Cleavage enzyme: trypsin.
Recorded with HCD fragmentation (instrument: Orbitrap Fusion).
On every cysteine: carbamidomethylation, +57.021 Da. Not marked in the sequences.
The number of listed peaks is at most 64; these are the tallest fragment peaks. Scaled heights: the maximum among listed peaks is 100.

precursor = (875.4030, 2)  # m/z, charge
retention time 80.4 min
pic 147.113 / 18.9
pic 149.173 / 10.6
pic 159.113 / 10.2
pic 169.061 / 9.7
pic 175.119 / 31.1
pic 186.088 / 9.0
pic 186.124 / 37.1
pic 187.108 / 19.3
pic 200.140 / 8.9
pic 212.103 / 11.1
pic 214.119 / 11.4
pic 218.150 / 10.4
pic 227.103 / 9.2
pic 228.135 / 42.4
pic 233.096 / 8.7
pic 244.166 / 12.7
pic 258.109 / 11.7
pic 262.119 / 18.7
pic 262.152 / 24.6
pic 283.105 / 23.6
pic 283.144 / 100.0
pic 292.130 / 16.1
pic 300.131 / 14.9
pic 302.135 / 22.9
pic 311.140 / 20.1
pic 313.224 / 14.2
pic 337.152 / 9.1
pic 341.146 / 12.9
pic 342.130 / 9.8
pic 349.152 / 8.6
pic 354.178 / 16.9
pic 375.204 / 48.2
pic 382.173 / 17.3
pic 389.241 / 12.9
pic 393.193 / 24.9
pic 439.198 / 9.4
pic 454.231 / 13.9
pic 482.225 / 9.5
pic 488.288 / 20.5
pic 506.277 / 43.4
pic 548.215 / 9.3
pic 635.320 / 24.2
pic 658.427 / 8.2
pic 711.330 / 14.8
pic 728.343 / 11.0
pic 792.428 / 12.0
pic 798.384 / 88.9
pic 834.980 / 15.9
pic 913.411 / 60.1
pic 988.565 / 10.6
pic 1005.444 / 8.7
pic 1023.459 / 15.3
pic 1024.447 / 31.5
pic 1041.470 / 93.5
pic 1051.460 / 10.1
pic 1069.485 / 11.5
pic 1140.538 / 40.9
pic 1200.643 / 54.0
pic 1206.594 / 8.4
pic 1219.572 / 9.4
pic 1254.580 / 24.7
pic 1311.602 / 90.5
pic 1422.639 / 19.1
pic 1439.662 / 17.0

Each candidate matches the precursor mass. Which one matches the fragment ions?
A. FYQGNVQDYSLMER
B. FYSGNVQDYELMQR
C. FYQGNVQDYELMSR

Option C: FYQGNVQDYELMSR. Looking at matched b and y ions, we get 11 for A, 3 for B and 14 for C.

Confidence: 99%
Fragment ions:
y1: 175.119
y2: 262.152
y3: 393.193
y4: 506.277
y5: 635.320
y6: 798.384
y7: 913.411
y8: 1041.470
y9: 1140.538
y10: 1254.580
y11: 1311.602
y12: 1439.662
b2: 311.140
b3: 439.198
y8-18: 1023.459
y8-17: 1024.447
y12-17: 1422.639
y12-18^2: 711.330
a2: 283.144
int(QG): 186.088
int(NV-28): 186.124
int(VQ-28): 200.140
int(NV): 214.119
int(VQ): 228.135
int(YQ): 292.130
int(QGN): 300.131
int(YQG): 349.152